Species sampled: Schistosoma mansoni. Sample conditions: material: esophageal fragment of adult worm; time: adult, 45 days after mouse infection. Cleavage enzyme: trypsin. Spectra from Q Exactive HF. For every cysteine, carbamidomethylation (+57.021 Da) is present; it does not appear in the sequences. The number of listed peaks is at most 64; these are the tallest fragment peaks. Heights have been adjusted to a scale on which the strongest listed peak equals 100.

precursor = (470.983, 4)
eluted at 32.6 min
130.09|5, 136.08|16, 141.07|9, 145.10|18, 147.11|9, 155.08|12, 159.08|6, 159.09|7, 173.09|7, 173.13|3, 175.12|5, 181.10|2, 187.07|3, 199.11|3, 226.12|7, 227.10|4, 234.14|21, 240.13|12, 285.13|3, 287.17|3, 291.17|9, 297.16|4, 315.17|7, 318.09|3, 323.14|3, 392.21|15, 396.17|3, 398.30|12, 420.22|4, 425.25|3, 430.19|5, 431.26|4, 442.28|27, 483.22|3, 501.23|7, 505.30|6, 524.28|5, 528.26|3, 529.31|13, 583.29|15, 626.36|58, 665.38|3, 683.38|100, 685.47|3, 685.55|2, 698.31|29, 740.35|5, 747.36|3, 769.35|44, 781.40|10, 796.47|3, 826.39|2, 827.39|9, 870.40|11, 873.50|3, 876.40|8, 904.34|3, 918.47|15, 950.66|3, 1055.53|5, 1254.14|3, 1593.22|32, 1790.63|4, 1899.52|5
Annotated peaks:
147.11,y(1)
234.14,y(2)
291.17,y(3)
392.21,y(4)
505.30,y(5)
781.40,y(7)
918.47,y(8)
1055.53,y(9)
528.26,y(9)^2
187.07,b(2)
430.19,b(4)
501.23,b(5)
826.39,b(8)
130.09,y(1)-NH3
483.22,b(5)-H2O
159.08,a(2)
Potential peptides:
#1 ADDKAPEVHHFEITGSK (confidence 98%)
Modified residues: none; Elemental formula: C82H125N23O28; Calculated monoisotopic mass: 1879.9064 Da; Share of listed intensity explained: 19%; Bond coverage: 11 of 16; Neutral mass: 1879.903 Da
Probable second peptide in the scan: GSLGPSPGLR/2 at m/z 470.76, with y(1) 175.12, b(4) 315.17, y(4) 442.28, y(5) 529.31, y(6) 626.36, y(7) 683.38, y(8) 796.47